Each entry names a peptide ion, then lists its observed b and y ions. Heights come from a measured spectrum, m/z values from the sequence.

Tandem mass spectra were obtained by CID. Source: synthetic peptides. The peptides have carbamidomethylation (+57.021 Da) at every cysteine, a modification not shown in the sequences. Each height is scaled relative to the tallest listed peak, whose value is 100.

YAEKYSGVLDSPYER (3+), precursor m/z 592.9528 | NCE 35
- mz:175.119 int:1.0 y1
- mz:234.116 int:1.0 y3^2+
- mz:235.108 int:5.0 b2
- mz:282.642 int:12.0 y4^2+
- mz:304.162 int:1.0 y2
- mz:326.158 int:9.0 y5^2+
- mz:364.150 int:3.0 b3
- mz:383.672 int:6.0 y6^2+
- mz:400.185 int:2.0 b7^2+
- mz:440.214 int:31.0 y7^2+
- mz:449.719 int:12.0 b8^2+
- mz:467.225 int:6.0 y3
- mz:489.748 int:3.0 y8^2+
- mz:492.245 int:17.0 b4
- mz:506.261 int:48.0 b9^2+
- mz:518.259 int:5.0 y9^2+
- mz:561.775 int:5.0 y10^2+
- mz:564.278 int:100.0 y4
- mz:607.290 int:28.0 b11^2+
- mz:643.307 int:2.0 y11^2+
- mz:651.310 int:32.0 y5
- mz:655.309 int:4.0 b5
- mz:707.354 int:4.0 y12^2+
- mz:737.348 int:2.0 b13^2+
- mz:742.341 int:2.0 b6
- mz:766.337 int:64.0 y6
- mz:771.875 int:21.0 y13^2+
- mz:799.362 int:7.0 b7
- mz:801.870 int:4.0 b14^2+
- mz:807.394 int:4.0 y14^2+
- mz:879.421 int:11.0 y7
- mz:898.430 int:54.0 b8
- mz:1011.515 int:9.0 b9
- mz:1126.542 int:3.0 b10
- mz:1213.573 int:3.0 b11

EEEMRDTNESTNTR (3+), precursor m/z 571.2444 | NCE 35
- mz:246.132 int:7.1 y4^2+
- mz:259.092 int:3.6 b2
- mz:276.167 int:10.7 y2
- mz:289.648 int:10.7 y5^2+
- mz:354.170 int:7.1 y6^2+
- mz:390.210 int:39.3 y3
- mz:411.191 int:10.7 y7^2+
- mz:461.715 int:7.1 y8^2+
- mz:491.257 int:96.4 y4
- mz:503.201 int:3.6 b8^2+
- mz:578.289 int:100.0 y5
- mz:597.279 int:35.7 y10^2+
- mz:611.238 int:7.1 b10^2+
- mz:662.799 int:14.3 y11^2+
- mz:707.332 int:46.4 y6
- mz:718.783 int:7.1 b12^2+
- mz:727.320 int:32.2 y12^2+
- mz:821.375 int:17.9 y7

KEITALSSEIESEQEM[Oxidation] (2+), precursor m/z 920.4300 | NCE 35
- mz:258.145 int:3.1 b2
- mz:295.096 int:7.7 y2
- mz:371.229 int:12.3 b3
- mz:415.735 int:1.5 b8^2+
- mz:423.154 int:15.4 y3
- mz:472.277 int:10.8 b4
- mz:480.256 int:1.5 b9^2+
- mz:536.798 int:3.1 b10^2+
- mz:543.314 int:26.1 b5
- mz:552.197 int:4.6 y4
- mz:639.229 int:43.1 y5
- mz:644.835 int:1.5 b12^2+
- mz:656.398 int:86.1 b6
- mz:709.357 int:1.5 b13^2+
- mz:743.430 int:44.6 b7
- mz:768.272 int:52.3 y6
- mz:773.386 int:15.4 b14^2+
- mz:830.462 int:29.2 b8
- mz:837.907 int:76.9 b15^2+
- mz:881.356 int:56.9 y7
- mz:959.504 int:64.6 b9
- mz:1010.398 int:21.5 y8
- mz:1072.589 int:100.0 b10
- mz:1097.430 int:35.4 y9
- mz:1184.462 int:84.6 y10
- mz:1201.631 int:78.5 b11
- mz:1288.663 int:18.5 b12
- mz:1297.546 int:30.8 y11
- mz:1368.583 int:15.4 y12
- mz:1417.706 int:36.9 b13
- mz:1469.631 int:15.4 y13
- mz:1545.764 int:36.9 b14
- mz:1582.715 int:4.6 y14
- mz:1674.807 int:16.9 b15

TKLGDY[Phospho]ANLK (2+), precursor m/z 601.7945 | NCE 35
- mz:230.150 int:27.0 b2
- mz:260.197 int:3.0 y2
- mz:343.234 int:25.0 b3
- mz:344.657 int:3.0 y5^2+
- mz:374.240 int:3.0 y3
- mz:400.255 int:3.0 b4
- mz:445.277 int:5.0 y4
- mz:472.200 int:2.0 b8^2+
- mz:487.223 int:5.0 y8^2+
- mz:515.282 int:33.0 b5
- mz:528.742 int:1.0 b9^2+
- mz:551.271 int:12.0 y9^2+
- mz:688.307 int:42.0 y5
- mz:758.312 int:2.0 b6
- mz:803.333 int:10.0 y6
- mz:829.349 int:2.0 b7
- mz:860.355 int:94.0 y7
- mz:943.392 int:6.0 b8
- mz:973.439 int:100.0 y8
- mz:1056.476 int:10.0 b9

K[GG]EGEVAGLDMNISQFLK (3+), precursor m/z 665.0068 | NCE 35
- mz:260.197 int:6.0 y2
- mz:372.188 int:4.0 b2
- mz:393.193 int:2.0 b7^2+
- mz:407.265 int:26.0 y3
- mz:425.245 int:5.0 y7^2+
- mz:429.209 int:2.0 b3
- mz:449.735 int:17.0 b8^2+
- mz:490.765 int:10.0 y8^2+
- mz:507.249 int:22.0 b9^2+
- mz:535.324 int:33.0 y4
- mz:548.279 int:8.0 y9^2+
- mz:558.252 int:12.0 b4
- mz:572.769 int:28.0 b10^2+
- mz:604.821 int:8.0 y10^2+
- mz:622.356 int:100.0 y5
- mz:629.790 int:26.0 b11^2+
- mz:633.332 int:12.0 y11^2+
- mz:657.320 int:7.0 b5
- mz:668.850 int:1.0 y12^2+
- mz:686.332 int:51.0 b12^2+
- mz:718.384 int:4.0 y13^2+
- mz:728.357 int:19.0 b6
- mz:729.848 int:18.0 b13^2+
- mz:735.440 int:23.0 y6
- mz:782.906 int:3.0 y14^2+
- mz:785.379 int:34.0 b7
- mz:793.878 int:20.0 b14^2+
- mz:811.416 int:3.0 y15^2+
- mz:849.483 int:37.0 y7
- mz:867.412 int:10.0 b15^2+
- mz:875.938 int:4.0 y16^2+
- mz:898.463 int:19.0 b8
- mz:923.954 int:89.0 b16^2+
- mz:980.523 int:13.0 y8
- mz:1013.490 int:11.0 b9
- mz:1095.550 int:15.0 y9
- mz:1144.530 int:4.0 b10
- mz:1258.573 int:1.0 b11

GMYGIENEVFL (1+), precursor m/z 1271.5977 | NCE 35
- mz:522.238 int:3.2 b5
- mz:621.324 int:3.2 y5
- mz:651.281 int:6.4 b6
- mz:750.367 int:6.4 y6
- mz:765.324 int:6.4 b7
- mz:863.451 int:7.4 y7
- mz:894.366 int:18.1 b8
- mz:920.472 int:5.3 y8
- mz:993.435 int:95.8 b9
- mz:1083.536 int:10.6 y9
- mz:1140.503 int:100.0 b10